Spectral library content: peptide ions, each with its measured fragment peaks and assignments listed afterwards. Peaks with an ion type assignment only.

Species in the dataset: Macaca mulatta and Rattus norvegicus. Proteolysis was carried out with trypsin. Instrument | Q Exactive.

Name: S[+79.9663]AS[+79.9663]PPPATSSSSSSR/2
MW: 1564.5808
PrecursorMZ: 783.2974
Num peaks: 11
175.119 8 y1
195.112 6 int PP
308.066 7 b3-H3PO4
523.248 10 y5
532.252 55 y11++
580.779 100 y12++
697.310 7 y7
798.358 8 y8
966.441 58 y10
1063.500 23 y11
1160.564 11 y12
Match probability: 99%

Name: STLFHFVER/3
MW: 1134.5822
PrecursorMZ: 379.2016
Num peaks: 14
84.044 4 immonium E-H2O
86.097 49 immonium L/I
110.071 37 immonium H
120.081 100 immonium F
161.092 12 a2
175.118 12 y1
187.144 11 int TL-CO
197.128 23 int TL-H2O
215.138 15 int TL
285.134 11 int FH
344.181 21 y5++
403.227 10 y3
550.297 34 y4
687.357 15 y5
Match probability: 98%

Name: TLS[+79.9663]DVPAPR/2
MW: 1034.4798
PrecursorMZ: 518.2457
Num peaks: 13
72.081 22 immonium V
74.060 10 a1
86.097 100 immonium L/I
175.118 15 y1
187.144 97 a2
197.128 10 b2-H2O
215.139 31 b2
399.187 6 b4-H3PO4
440.260 67 y4
539.331 26 y5
654.360 22 y6
723.377 60 y7-H3PO4
821.354 12 y7
Match probability: 98%

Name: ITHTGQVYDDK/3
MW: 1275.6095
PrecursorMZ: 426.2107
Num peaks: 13
101.071 32 immonium Q
110.071 26 immonium H
129.102 93 y1-H2O
130.086 33 y1-NH3
136.075 67 immonium Y
147.112 71 y1
187.144 100 a2
197.128 18 b2-H2O
215.138 21 b2
262.139 78 y2
377.167 30 y3
540.229 45 y4
638.323 27 b6
Match probability: 99%